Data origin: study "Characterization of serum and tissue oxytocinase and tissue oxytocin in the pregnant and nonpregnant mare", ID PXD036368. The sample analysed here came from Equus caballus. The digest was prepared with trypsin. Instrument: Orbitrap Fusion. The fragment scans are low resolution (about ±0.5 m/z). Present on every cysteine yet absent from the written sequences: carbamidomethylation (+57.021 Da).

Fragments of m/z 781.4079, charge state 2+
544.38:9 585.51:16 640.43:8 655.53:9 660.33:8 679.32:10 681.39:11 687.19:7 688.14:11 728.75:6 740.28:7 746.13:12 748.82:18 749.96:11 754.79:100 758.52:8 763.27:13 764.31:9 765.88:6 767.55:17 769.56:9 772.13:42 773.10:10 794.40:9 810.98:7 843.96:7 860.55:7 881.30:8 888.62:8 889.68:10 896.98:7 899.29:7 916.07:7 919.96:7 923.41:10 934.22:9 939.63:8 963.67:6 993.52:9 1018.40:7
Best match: (pyro)-QQSELAQLHANLAR - fairly high
Molecular formula: C66H108N22O22; Calculated mass: 1560.8009 Da; Explained intensity: 21%; Bond coverage: 5 of 13; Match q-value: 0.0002; Taxon: Equus caballus
Marked peaks:
544.38 9 y5
585.51 16 n/a
640.43 8 b6
655.53 9 n/a
660.33 8 n/a
679.32 10 n/a
681.39 11 y6
687.19 7 n/a
688.14 11 n/a
728.75 6 n/a
740.28 7 n/a
746.13 12 n/a
748.82 18 n/a
749.96 11 n/a
754.79 100 n/a
758.52 8 n/a
763.27 13 n/a
764.31 9 n/a
765.88 6 n/a
767.55 17 n/a
769.56 9 n/a
772.13 42 precursor-H2O++
773.10 10 n/a
794.40 9 y7
810.98 7 n/a
843.96 7 n/a
860.55 7 n/a
881.30 8 b8
888.62 8 n/a
889.68 10 n/a
896.98 7 n/a
899.29 7 n/a
916.07 7 n/a
919.96 7 n/a
923.41 10 n/a
934.22 9 n/a
939.63 8 n/a
963.67 6 n/a
993.52 9 y9
1018.40 7 b9